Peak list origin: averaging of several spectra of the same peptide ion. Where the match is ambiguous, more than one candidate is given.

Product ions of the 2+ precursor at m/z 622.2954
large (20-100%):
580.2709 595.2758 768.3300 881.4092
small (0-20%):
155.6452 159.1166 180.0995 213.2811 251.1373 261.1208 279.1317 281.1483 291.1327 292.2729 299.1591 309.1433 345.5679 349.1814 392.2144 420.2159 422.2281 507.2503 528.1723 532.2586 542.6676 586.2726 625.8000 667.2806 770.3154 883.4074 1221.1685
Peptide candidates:
1) V[+162.0528]TITC[+57.0215]SASSR: 99%
Molecular formula: C48H86N14O22S
Order not fixed by the main ion series: V1-T2, S8-R10
Peaks accounted for: 349.1814 (y(3)), 420.2159 (y(4)), 507.2503 (y(5)), 667.2806 (y(6)), 768.3300 (y(7)), 881.4092 (y(8))

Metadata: The experiment used HCD for fragmentation.